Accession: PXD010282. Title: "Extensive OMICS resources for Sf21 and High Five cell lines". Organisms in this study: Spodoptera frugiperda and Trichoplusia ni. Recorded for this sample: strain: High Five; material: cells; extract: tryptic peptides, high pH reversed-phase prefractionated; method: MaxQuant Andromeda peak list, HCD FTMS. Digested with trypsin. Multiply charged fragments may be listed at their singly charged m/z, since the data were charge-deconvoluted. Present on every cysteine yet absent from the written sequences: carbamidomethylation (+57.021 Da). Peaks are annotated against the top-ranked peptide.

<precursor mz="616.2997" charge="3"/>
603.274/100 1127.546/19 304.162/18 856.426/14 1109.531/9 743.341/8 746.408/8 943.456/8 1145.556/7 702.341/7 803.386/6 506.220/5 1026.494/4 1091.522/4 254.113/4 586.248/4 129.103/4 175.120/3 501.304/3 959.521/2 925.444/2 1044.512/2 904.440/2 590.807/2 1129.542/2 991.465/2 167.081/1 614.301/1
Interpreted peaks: 175.120 -> y1 +R | 304.162 -> y2 +E | 506.220 -> y4 +SD | 603.274 -> y5 +P | 702.341 -> y6 +V | 803.386 -> y7 +T | 904.440 -> y8 +T | 991.465 -> y9 +S | 614.301 -> b5 | 743.341 -> b6 +E | 856.426 -> b7 +L | 943.456 -> b8 +S | 1044.512 -> b9 +T | 1145.556 -> b10 +T | 586.248 -> y5-17 | 925.444 -> b8-18 | 1026.494 -> b9-18 | 1127.546 -> b10-18
Leading candidate: KPMQEELSTTVPSDER
Chance of being right: 0.99
Modified residues: none
Chemical formula: C76H127N21O30S
Calculated monoisotopic mass: 1845.8778 Da
Mass error: -0.3 ppm
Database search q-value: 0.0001
Protein: Structural maintenance of chromosomes protein (LOC113499145, A0A7E5W3U5)
Protein positions: 527-542
Organism: Trichoplusia ni